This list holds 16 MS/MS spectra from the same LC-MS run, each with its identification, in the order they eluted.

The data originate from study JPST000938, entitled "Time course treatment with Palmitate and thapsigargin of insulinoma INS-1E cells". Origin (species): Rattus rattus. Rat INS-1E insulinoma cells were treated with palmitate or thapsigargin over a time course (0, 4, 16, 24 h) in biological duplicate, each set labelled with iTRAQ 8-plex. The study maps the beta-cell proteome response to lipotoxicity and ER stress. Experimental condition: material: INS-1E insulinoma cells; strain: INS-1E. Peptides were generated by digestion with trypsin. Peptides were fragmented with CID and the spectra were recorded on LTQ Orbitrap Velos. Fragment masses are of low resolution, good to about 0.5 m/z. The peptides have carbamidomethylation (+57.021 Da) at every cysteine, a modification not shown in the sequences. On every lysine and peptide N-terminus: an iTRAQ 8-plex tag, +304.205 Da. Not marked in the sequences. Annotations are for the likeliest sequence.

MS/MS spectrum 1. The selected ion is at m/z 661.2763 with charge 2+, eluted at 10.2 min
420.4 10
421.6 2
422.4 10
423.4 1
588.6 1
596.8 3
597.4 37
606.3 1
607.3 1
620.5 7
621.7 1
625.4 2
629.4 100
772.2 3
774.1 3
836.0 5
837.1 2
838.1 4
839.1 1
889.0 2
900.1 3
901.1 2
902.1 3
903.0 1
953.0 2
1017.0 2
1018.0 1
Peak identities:
mz,ion
422.4,y3+
420.4,b1+
620.5,b3-H2O+
900.1,b5+
901.1,b5+ isotope
423.4,y3+ isotope
621.7,b3-H2O+ isotope
Possible peptides:
  DM[Oxidation]AM[Oxidation]DSCR: 0.90
Modifications: oxidation on M2 and oxidation on M4; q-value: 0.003; Precursor neutral mass: 1320.538 Da

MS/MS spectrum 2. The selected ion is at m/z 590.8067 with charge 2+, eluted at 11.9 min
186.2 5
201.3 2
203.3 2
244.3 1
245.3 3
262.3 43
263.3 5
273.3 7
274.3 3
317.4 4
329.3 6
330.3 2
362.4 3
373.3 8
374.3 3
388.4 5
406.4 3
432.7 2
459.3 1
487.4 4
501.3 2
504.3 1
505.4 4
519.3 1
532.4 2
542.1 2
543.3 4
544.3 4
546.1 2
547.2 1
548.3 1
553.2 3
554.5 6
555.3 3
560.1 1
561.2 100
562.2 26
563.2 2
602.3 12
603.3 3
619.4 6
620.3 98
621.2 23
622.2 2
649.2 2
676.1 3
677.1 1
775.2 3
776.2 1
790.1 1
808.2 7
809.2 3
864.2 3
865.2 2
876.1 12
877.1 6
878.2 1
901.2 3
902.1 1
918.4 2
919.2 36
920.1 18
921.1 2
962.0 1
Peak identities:
mz,ion
561.2,y5+
620.3,b3+
262.3,y2+
919.2,b6+
562.2,y5+ isotope
621.2,b3+ isotope
920.1,b6+ isotope
602.3,b3-H2O+
388.4,y7++
543.3,y5-H2O+
505.4,b2+
487.4,b2-H2O+
603.3,b3-H2O+ isotope
406.4,b1+
Possible peptides:
  TVDPSDSR: 0.90
Modifications: only the fixed ones; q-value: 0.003; Precursor neutral mass: 1179.599 Da

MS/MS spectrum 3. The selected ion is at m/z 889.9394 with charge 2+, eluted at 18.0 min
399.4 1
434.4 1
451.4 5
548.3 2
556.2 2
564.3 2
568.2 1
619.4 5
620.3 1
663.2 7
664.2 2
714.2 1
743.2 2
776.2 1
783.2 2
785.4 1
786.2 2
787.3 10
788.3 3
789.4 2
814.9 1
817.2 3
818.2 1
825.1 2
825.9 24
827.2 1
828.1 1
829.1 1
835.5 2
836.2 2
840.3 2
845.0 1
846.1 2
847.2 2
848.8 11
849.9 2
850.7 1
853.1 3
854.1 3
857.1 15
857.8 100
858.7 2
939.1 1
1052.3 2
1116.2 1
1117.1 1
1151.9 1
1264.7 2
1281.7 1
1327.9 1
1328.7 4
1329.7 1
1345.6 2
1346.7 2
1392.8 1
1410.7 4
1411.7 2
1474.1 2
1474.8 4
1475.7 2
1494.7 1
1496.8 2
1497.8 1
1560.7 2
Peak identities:
mz,ion
663.2,b3+
451.4,y1+
840.3,y4+
1346.7,y8+ isotope
1345.6,y8+
564.3,y2+
664.2,b3+ isotope
Possible peptides:
  ENDM[Oxidation]EM[Oxidation]EIK: 0.90
Modifications: oxidation on M4 and oxidation on M6; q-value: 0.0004; Precursor neutral mass: 1777.864 Da

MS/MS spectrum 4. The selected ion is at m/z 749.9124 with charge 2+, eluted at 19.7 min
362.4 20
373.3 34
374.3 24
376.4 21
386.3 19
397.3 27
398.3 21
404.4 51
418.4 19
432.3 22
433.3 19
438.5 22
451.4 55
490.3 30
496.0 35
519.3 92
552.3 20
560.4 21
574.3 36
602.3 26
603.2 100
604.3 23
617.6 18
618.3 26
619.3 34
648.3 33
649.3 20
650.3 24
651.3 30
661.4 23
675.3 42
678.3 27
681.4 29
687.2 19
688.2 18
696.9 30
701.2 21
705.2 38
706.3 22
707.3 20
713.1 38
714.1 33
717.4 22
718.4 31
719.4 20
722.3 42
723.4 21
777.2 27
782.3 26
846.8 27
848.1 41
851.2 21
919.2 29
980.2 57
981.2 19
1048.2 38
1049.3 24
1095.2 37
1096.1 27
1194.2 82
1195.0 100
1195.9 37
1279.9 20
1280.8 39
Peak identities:
mz,ion
519.3,b2+
980.2,y6+
451.4,y1+
404.4,b1+
722.3,y4+
1095.2,y7+
648.3,b3+
651.3,y3+
919.2,b6+
777.2,b4+
1096.1,y7+ isotope
851.2,y5+
723.4,y4+ isotope
376.4,a1+
981.2,y6+ isotope
Possible peptides:
  VDEEAAEK: 0.99
Modifications: only the fixed ones; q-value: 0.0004; Precursor neutral mass: 1497.810 Da

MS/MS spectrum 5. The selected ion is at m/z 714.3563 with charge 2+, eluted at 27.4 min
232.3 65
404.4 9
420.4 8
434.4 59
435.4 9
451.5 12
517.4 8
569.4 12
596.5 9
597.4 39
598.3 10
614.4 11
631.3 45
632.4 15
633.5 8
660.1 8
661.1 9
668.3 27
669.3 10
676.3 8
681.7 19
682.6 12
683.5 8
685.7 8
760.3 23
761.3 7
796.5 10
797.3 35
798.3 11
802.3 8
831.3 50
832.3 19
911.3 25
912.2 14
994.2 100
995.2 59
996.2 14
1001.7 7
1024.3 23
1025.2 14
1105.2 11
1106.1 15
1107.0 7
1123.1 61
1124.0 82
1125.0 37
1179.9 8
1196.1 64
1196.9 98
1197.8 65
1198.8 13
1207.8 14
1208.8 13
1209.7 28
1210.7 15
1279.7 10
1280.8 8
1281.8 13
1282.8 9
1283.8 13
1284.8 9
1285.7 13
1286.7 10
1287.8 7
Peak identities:
mz,ion
994.2,y9+
232.3,y2+
434.4,b1+
995.2,y9+ isotope
831.3,y8+
631.3,y6+
597.4,b2+
797.3,b4+
668.3,b3+
911.3,b5+
760.3,y7+
1024.3,b6+
832.3,y8+ isotope
632.4,y6+ isotope
1025.2,b6+ isotope
912.2,b5+ isotope
569.4,a2+
798.3,b4+ isotope
598.3,b2+ isotope
669.3,b3+ isotope
435.4,b1+ isotope
517.4,y5+
761.3,y7+ isotope
Possible peptides:
  EYAENIGDGR: 0.99
Modifications: only the fixed ones; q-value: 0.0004; Precursor neutral mass: 1426.698 Da

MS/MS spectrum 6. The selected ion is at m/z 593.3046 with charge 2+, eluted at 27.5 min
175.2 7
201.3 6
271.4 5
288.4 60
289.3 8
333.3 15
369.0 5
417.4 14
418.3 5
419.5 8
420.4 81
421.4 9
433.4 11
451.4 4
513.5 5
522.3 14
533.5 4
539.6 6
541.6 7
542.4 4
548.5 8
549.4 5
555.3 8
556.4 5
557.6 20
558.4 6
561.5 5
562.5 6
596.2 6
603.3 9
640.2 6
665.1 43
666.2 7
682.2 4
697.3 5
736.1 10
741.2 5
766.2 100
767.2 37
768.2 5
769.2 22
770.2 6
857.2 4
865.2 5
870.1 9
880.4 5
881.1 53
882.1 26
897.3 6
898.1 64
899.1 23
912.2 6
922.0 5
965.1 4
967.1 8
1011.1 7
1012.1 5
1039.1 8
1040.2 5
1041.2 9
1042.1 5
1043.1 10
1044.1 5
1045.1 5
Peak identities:
mz,ion
766.2,y6+
420.4,b1+
898.1,b5+
288.4,y2+
767.2,y6+ isotope
899.1,b5+ isotope
769.2,b4+
417.4,y3+
603.3,y5+
421.4,b1+ isotope
555.3,a2+
175.2,y1+
770.2,b4+ isotope
640.2,b3+
880.4,b5-H2O+
418.3,y3+ isotope
Possible peptides:
  DYGEELR: 0.95
Modifications: only the fixed ones; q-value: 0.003; Precursor neutral mass: 1184.595 Da

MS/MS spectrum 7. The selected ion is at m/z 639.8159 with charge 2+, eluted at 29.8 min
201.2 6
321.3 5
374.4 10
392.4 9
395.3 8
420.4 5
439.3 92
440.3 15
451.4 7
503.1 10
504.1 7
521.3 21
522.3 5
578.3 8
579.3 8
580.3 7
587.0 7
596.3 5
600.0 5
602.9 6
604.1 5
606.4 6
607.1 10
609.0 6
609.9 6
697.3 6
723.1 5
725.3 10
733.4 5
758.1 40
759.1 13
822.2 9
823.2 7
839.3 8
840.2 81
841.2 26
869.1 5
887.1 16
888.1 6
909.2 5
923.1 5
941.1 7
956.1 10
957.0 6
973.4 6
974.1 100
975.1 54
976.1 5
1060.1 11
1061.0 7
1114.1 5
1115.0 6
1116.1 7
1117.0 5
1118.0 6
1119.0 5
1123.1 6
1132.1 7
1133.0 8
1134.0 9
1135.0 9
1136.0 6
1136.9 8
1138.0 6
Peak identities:
mz,ion
439.3,y3+
840.2,b5+
758.1,y6+
841.2,b5+ isotope
521.3,b2+
887.1,y7+
440.3,y3+ isotope
759.1,y6+ isotope
725.3,b4+
503.1,b2-H2O+
822.2,b5-H2O+
392.4,b1+
578.3,b3+
888.1,y7+ isotope
697.3,a4+
522.3,b2+ isotope
Possible peptides:
  SEGFDTYR: 0.99
Modifications: only the fixed ones; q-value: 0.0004; Precursor neutral mass: 1277.617 Da

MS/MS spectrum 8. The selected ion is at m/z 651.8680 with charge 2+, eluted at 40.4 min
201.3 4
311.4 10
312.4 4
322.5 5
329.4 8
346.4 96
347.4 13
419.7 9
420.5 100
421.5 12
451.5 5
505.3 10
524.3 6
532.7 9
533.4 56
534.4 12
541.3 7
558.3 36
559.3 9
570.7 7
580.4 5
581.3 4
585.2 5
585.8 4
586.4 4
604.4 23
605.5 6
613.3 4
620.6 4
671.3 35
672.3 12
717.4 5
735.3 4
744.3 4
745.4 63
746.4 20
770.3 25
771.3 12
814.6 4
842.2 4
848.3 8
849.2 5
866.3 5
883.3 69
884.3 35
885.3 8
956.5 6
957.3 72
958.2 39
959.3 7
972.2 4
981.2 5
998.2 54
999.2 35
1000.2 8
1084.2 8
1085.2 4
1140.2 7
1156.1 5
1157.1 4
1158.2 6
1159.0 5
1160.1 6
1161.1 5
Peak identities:
mz,ion
420.5,b1+
346.4,y3+
957.3,b6+
883.3,y8+
745.4,b4+
533.4,b2+
958.2,b6+ isotope
558.3,y5+
671.3,y6+
884.3,y8+ isotope
770.3,y7+
604.4,a3+
746.4,b4+ isotope
534.4,b2+ isotope
421.5,b1+ isotope
771.3,y7+ isotope
672.3,y6+ isotope
505.3,a2+
559.3,y5+ isotope
541.3,y5-NH3+
814.6,a5+
Possible peptides:
  DLVLPDGNR: 0.99
Modifications: only the fixed ones; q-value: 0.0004; Precursor neutral mass: 1301.721 Da

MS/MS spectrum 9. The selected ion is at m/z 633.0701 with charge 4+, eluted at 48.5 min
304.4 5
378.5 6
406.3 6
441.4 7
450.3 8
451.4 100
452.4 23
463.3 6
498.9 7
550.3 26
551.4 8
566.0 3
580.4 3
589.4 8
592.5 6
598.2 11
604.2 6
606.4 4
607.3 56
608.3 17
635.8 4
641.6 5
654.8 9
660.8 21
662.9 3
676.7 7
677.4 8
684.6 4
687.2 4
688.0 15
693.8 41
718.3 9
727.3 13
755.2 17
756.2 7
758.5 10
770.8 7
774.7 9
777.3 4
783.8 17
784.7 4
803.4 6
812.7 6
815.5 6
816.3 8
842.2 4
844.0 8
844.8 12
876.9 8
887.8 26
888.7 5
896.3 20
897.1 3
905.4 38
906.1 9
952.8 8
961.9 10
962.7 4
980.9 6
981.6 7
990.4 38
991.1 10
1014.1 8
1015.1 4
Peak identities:
mz,ion
451.4,y1+
607.3,y3+
990.4,b16++
905.4,b14++
887.8,y14++
550.3,y2+
452.4,y1+ isotope
896.3,b14-H2O++
783.8,b11++
755.2,b4+
727.3,b10++ or a4+
844.8,y13++
598.2,a3+
758.5,y11++
961.9,b15++
718.3,b10-H2O++
774.7,b11-H2O++
816.3,y12++
876.9,b13++
551.4,y2+ isotope
756.2,b4+ isotope
406.3,b1+
463.3,b2+
842.2,b5+
777.3,y5+
Possible peptides:
  TGYESGDYEM[Oxidation]LGEGLGVK: 0.99
Modifications: oxidation on M10; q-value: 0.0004; Precursor neutral mass: 2528.251 Da

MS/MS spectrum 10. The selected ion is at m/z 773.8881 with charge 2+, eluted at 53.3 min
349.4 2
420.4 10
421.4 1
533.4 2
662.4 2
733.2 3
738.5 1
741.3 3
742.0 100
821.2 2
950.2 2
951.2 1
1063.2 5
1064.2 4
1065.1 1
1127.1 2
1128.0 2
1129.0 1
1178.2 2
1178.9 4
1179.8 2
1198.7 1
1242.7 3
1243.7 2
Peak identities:
mz,ion
420.4,b1+
662.4,b3+
349.4,y3+
533.4,b2+
1198.7,b7+
421.4,b1+ isotope
Possible peptides:
  DIEM[Oxidation]FLESSR: 0.90
Modifications: oxidation on M4; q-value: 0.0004; Precursor neutral mass: 1545.762 Da

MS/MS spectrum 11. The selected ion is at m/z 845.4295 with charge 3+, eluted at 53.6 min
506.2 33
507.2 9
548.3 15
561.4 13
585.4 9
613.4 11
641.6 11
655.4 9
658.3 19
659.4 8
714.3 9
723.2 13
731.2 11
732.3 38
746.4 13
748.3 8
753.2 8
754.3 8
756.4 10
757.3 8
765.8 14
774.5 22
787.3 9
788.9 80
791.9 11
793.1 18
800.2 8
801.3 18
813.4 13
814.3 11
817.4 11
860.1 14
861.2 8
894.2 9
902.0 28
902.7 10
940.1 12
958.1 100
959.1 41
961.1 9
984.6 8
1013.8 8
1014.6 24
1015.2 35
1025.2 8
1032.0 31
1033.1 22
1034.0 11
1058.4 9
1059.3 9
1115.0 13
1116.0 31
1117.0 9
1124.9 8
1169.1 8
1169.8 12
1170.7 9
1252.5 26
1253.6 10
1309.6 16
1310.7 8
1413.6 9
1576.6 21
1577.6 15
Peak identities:
mz,ion
958.1,b15++
788.9,b12++
732.3,y6+
1015.2,b16++
506.2,y4+
902.0,b14++
1252.5,b8+
1576.6,b12+
1309.6,b9+
1577.6,b12+ isotope
723.2,b11-H2O++
613.4,y11++
641.6,y12++
1253.6,b8+ isotope
787.3,y14++
507.2,y4+ isotope
714.3,y6-H2O+
1058.4,b17++
1310.7,b9+ isotope
Possible peptides:
  EEETPAYQGPGIPELLSPM[Oxidation]R: 0.90
Modifications: oxidation on M19; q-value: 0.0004; Precursor neutral mass: 2533.267 Da

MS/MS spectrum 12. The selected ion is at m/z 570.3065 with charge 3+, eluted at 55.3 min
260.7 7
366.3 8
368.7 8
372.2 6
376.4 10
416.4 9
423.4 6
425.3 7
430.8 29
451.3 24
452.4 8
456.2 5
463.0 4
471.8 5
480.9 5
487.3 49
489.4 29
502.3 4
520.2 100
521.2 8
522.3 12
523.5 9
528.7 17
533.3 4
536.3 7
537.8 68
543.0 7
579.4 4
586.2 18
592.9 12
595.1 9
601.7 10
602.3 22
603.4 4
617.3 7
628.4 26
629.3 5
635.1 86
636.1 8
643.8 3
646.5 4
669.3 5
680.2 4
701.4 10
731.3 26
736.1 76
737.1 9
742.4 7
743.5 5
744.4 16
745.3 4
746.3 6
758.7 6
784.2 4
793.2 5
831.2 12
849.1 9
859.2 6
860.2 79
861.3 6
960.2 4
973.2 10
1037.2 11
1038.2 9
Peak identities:
mz,ion
520.2,y4+
635.1,y5+
860.2,b5+
736.1,y6+
537.8,b7++
487.3,b6++
489.4,b2+ or y8++
430.8,b5++
731.3,b4+
602.3,b3+
586.2,b8-H2O++
528.7,b7-H2O++
601.7,y10-H2O++
595.1,b8++
737.1,y6+ isotope
849.1,y7+
521.2,y4+ isotope
366.3,b4++
368.7,y6++
636.1,y5+ isotope
425.3,y7++
260.7,y4++
861.3,b5+ isotope
603.4,b3+ isotope
643.8,b9++
Possible peptides:
  ALLEELTDPTM[Oxidation]R: 0.99
Modifications: oxidation on M11; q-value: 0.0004; Precursor neutral mass: 1707.898 Da

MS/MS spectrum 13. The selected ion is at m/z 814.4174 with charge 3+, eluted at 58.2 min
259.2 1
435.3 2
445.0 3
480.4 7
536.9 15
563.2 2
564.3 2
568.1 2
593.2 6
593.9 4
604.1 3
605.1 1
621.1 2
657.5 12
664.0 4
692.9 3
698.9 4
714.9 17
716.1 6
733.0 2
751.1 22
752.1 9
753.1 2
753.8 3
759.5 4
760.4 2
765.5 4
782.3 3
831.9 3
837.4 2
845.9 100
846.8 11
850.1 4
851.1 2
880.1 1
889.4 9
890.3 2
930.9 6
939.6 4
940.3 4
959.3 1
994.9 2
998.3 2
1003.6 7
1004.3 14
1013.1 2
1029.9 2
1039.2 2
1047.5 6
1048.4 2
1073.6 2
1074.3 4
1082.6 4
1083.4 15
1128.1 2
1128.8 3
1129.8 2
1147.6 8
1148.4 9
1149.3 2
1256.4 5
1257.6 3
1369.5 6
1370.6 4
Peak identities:
mz,ion
845.9,b12++
751.1,y7+
714.9,b10++
1083.4,b17++
536.9,b7++
1004.3,b15++
657.5,b9++
752.1,y7+ isotope
889.4,b13++
1147.6,b18++
480.4,b6++
1047.5,b16++
593.2,b8++
930.9,b14-H2O++
1369.5,y12+
1256.4,y11+
1370.6,y12+ isotope
664.0,y6+
850.1,y8+
1257.6,y11+ isotope
563.2,y5+
851.1,y8+ isotope
Possible peptides:
  RAEVQALLQDYVSTQSAEE: 0.99
Modifications: only the fixed ones; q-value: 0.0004; Precursor neutral mass: 2440.230 Da

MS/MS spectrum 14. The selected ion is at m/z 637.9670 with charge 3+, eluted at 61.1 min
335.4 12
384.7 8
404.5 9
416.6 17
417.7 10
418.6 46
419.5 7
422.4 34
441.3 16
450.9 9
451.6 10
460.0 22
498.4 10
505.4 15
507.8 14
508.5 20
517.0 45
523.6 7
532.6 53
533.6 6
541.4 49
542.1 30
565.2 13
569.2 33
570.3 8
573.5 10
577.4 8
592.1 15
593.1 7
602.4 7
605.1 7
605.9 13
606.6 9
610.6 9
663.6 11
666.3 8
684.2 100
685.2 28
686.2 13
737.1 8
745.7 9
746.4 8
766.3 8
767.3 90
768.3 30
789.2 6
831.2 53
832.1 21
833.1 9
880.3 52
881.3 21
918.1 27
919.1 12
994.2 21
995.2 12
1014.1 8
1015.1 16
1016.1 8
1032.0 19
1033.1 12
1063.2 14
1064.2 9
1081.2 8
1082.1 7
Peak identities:
mz,ion
684.2,y5+
767.3,b4+
831.2,y6+
880.3,b5+
541.4,b7++
517.0,y8++
569.2,y4+
768.3,b4+ isotope
685.2,y5+ isotope
918.1,y7+
460.0,y7++
994.2,b6+
881.3,b5+ isotope
832.1,y6+ isotope
416.6,y6++
592.1,a3+
505.4,b2+
605.9,b8-H2O++
919.1,y7+ isotope
995.2,b6+ isotope
573.5,y9++
745.7,b10++
570.3,y4+ isotope
602.4,b3-H2O+
789.2,b11++
Possible peptides:
  ISDFLNSFDM[Oxidation]SCR: 0.99
Modifications: oxidation on M10; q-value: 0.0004; Precursor neutral mass: 1910.879 Da

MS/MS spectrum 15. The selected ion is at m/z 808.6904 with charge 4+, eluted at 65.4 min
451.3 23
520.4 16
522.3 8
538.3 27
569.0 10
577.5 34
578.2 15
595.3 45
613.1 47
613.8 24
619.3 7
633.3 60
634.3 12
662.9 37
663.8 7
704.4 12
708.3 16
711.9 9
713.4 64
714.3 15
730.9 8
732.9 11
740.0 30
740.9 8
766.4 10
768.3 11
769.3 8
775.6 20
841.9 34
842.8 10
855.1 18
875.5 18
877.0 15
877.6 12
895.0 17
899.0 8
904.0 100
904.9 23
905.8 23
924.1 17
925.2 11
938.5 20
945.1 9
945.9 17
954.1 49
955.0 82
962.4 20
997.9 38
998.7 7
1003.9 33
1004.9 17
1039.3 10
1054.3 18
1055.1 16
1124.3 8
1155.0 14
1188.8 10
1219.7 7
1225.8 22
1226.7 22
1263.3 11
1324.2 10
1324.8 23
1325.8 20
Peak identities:
mz,ion
904.0,y16++
955.0,y17++
713.4,b10++
633.3,b3+
595.3,y3+
997.9,b17++
662.9,b9++
841.9,b13++
1003.9,y18++
740.0,y12++
538.3,y2+
905.8,b15++
1324.8,b9+
451.3,y1+
1225.8,b8+
1325.8,b9+ isotope
775.6,y13++
962.4,b16++
875.5,y15++
520.4,b2+ or y2-H2O+
708.3,y4+
1155.0,y21++
877.6,b14++
634.3,b3+ isotope
1219.7,y9-H2O+
619.3,y9++
Possible peptides:
  TNLYQDDAVTGEAAGLALGLVM[Oxidation]LGSK: 0.99
Modifications: oxidation on M22; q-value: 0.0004; Precursor neutral mass: 3230.732 Da

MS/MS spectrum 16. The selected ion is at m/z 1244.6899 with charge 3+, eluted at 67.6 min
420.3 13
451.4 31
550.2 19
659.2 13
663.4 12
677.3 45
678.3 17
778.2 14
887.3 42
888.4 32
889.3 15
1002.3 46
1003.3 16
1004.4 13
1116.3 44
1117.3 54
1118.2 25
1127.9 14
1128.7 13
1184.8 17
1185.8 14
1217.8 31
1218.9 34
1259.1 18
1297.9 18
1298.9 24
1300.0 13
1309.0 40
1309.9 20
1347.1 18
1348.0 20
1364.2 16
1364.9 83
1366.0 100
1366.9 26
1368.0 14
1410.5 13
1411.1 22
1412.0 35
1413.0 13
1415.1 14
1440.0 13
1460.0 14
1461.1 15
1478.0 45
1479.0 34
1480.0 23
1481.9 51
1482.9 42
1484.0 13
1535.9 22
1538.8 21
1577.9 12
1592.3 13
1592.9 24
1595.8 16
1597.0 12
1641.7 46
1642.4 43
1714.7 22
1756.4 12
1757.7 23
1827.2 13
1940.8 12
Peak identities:
mz,ion
1366.0,b25++
1364.9,y9+
1481.9,b12+
1641.7,b30++
1478.0,y10+
677.3,b4+
1116.3,y7+
1482.9,b12+ isotope
887.3,b6+
1309.0,b24++
1479.0,y10+ isotope
451.4,y1+
1217.8,y8+
1538.8,b13+
550.2,y2+
1297.9,b10+
678.3,b4+ isotope
1184.8,b22++ or b9+
1595.8,b14+
1127.9,b21++
420.3,b1+
1592.3,b29++
663.4,y3+
1940.8,b18+
1577.9,b14-H2O+
1597.0,b14+ isotope
Possible peptides:
  DGSIPLPAEILAGGCAGGSQVIFTNPLEIVK: 0.99
Modifications: only the fixed ones; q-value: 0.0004; Precursor neutral mass: 3731.048 Da